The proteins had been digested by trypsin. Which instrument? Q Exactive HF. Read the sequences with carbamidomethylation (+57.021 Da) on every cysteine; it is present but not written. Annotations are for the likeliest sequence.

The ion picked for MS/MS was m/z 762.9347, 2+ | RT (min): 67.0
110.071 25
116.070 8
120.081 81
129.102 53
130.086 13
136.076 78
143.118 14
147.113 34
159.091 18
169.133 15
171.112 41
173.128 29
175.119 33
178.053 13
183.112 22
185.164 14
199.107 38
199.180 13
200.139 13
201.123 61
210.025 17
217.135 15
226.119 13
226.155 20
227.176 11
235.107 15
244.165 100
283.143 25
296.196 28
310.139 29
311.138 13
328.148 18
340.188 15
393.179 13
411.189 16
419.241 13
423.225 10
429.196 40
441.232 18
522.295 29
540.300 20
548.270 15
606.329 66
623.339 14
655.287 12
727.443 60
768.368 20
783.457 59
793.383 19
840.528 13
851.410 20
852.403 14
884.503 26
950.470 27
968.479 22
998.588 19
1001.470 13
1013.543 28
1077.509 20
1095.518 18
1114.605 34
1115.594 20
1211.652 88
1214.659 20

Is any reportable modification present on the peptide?
No, none.

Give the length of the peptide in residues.
14 residues long.

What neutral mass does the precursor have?
(m/z − 1.00728) × 2 = 1523.855 Da.

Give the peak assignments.
y1-H2O: 129.102
y1-NH3: 130.086
y1: 147.113
a2: 173.128
b2-H2O: 183.112
b2: 201.123
y2-H2O: 226.155
y2: 244.165
b3-H2O: 296.196
internal PTE-H2O: 310.139
internal PTE: 328.148
internal PEI: 340.188
internal PTET: 429.196
internal IPTE: 441.232
internal PEITV: 540.300
y11 2+: 606.329
b6-H2O: 623.339
y7: 783.457
y8: 884.503
b9-H2O: 950.470
b9: 968.479
y9: 1013.543
y10: 1114.605
y11: 1211.652

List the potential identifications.
#1 ISIPTETPEITVPK [strong, 90%]

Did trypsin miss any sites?
Zero missed sites.

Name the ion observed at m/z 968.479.
m/z 968.479 corresponds to b9, i.e. the first 9 residues (ISIPTETPE), charge 1+.